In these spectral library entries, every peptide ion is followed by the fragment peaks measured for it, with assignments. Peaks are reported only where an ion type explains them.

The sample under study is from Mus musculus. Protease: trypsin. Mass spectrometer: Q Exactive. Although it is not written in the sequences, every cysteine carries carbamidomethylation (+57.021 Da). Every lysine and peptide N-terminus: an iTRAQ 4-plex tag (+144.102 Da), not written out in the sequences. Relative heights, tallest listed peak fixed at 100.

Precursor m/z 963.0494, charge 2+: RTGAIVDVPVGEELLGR
158.0930 : 9 y1-NH3
175.1190 : 29 y1
232.1410 : 8 y2
383.1930 : 12 int. PVGE
442.2530 : 12 b3-NH3
458.3090 : 17 y4
512.2350 : 12 int. PVGEE
513.2900 : 40 b4-NH3
587.3520 : 15 y5
626.3740 : 20 b5-NH3
840.4710 : 25 b7-NH3
857.4970 : 100 b7
956.5660 : 24 b8
969.5370 : 32 y9
1068.6050 : 67 y10
1183.6340 : 11 y11
1282.7020 : 9 y12
Estimated confidence: 0.99

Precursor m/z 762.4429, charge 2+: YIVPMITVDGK
136.0760 : 14 Y immonium
145.1090 : 34 cleaved tag
201.1060 : 10 int. PM-CO
229.1000 : 26 int. PM
280.1780 : 13 a1
291.2150 : 24 y1
308.1730 : 83 b1
342.1840 : 12 int. PMI
348.2360 : 100 y2
393.2620 : 11 a2
421.2570 : 69 b2
443.2320 : 8 int. PMIT
463.2640 : 32 y3
492.3310 : 13 a3
520.3260 : 27 b3
562.3310 : 11 y4
663.3810 : 32 y5
776.4660 : 13 y6
907.5010 : 8 y7
986.5510 : 8 y8-H2O
1004.5580 : 72 y8
1103.6219 : 8 y9
Estimated confidence: 0.99

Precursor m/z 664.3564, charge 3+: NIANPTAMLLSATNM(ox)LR
104.0530 : 19 M immonium
145.1080 : 41 cleaved tag
175.1190 : 44 y1
259.1530 : 13 b1
372.2360 : 14 b2
443.2740 : 30 b3
557.3160 : 100 b4
586.3320 : 15 y5-CH4SO
650.3300 : 15 y5
657.3680 : 23 y6-CH4SO
721.3690 : 13 y6
737.4090 : 22 b6-H2O
744.4000 : 53 y7-CH4SO
808.3990 : 20 y7
826.4570 : 53 b7
857.4820 : 43 y8-CH4SO
921.4820 : 13 y8
957.4930 : 29 b8
Estimated confidence: 0.99

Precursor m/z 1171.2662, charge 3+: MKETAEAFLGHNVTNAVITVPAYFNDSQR
110.0710 : 81 H immonium
120.0810 : 22 F immonium
145.1090 : 100 cleaved tag
175.1190 : 93 y1
252.1090 : 33 int. HN
309.1300 : 33 int. GHN
390.2090 : 84 y3
489.7610 : 25 b6++
525.2790 : 84 b7++
598.8150 : 34 b8++
677.3950 : 32 b3
809.4180 : 74 b12++
849.4780 : 31 b5
858.9510 : 23 b13++
966.4950 : 23 b15++
978.5170 : 78 b6
1002.0120 : 25 b16++
1049.5540 : 83 b7
1097.5000 : 94 y9
1196.6219 : 47 b8
1297.6150 : 42 y11
1309.7061 : 27 b9
1366.7290 : 46 b10
1410.6940 : 37 y12
Estimated confidence: 0.99

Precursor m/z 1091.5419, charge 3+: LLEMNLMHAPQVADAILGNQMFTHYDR
110.0710 : 57 H immonium
145.1090 : 23 cleaved tag
175.1190 : 31 y1
209.1030 : 9 int. HA
226.1190 : 44 int. PQ
230.1980 : 8 a1
258.1930 : 18 b1
325.1860 : 20 int. PQV
371.2770 : 12 b2
396.2240 : 12 int. APQV
453.2080 : 8 y3
500.3200 : 45 b3
511.2510 : 18 int. PQVAD
563.7970 : 23 b8++
582.2890 : 8 int. PQVADA
590.2680 : 14 y4
599.3180 : 15 b9++
631.3610 : 24 b4
691.3160 : 13 y5
711.8710 : 18 b11++
717.4100 : 7 a5
745.4040 : 89 b5
830.4930 : 12 a6
838.3840 : 10 y6
854.4380 : 14 b14++
858.4870 : 100 b6
969.4250 : 9 y7
989.5280 : 39 b7
1126.5850 : 17 b8
1197.6250 : 13 b9
1268.5470 : 28 y10
1381.6310 : 18 y11
1565.7520 : 8 y13
Estimated confidence: 0.99